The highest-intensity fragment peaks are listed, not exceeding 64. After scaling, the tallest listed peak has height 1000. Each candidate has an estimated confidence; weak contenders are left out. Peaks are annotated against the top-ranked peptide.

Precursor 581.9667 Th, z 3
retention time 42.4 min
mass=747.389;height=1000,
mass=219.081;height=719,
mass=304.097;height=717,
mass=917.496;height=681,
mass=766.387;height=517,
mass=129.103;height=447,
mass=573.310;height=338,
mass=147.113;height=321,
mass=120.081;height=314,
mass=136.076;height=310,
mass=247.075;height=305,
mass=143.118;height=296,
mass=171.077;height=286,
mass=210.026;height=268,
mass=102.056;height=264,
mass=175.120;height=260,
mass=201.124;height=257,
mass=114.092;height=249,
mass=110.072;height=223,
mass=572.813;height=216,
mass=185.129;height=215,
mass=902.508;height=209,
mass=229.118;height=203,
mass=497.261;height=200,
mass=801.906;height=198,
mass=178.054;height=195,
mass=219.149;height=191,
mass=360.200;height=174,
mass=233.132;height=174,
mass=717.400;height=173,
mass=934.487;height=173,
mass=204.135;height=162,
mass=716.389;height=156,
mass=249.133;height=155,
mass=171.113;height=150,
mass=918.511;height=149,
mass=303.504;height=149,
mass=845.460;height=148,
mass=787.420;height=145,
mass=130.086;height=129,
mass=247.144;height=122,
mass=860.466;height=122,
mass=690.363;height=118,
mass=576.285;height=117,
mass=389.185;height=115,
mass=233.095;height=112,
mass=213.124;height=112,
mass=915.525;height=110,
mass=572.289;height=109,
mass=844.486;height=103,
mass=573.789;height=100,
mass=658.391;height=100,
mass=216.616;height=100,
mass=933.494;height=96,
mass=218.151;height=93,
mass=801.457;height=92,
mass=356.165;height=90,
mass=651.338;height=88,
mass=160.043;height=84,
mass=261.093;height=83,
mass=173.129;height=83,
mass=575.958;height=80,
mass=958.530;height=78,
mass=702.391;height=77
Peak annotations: 175.120 -> y_1 +R, 360.200 -> y_4 +GAG, 497.261 -> y_5 +H, 249.133 -> y_5++, 651.338 -> y_12++, 766.387 -> y_14++ +TE, 801.906 -> y_15++ +A, 213.124 -> b_2 +[Formyl]-IA, 114.092 -> a_1, 185.129 -> a_2, 575.958 -> precursor-H2O+++, 576.285 -> precursor-NH3+++, 102.056 -> immonium E, 110.072 -> immonium H, 136.076 -> immonium Y
Ranking: {"[Formyl]-IATEGRVESYIHGAGR": "35%", "other": "65%"}
Measured neutral mass: 1742.878 Da

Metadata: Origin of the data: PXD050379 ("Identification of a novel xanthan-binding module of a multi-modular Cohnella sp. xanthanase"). The biological material was derived from Cohnella sp. Sample details: strain: 56 VKM B-36720; genome: JAZDQE000000000; material: culture supernatant (secretome); extract: in-gel tryptic digest. Proteolytic enzyme: trypsin. MS/MS on Q Exactive HF, fragmentation by HCD.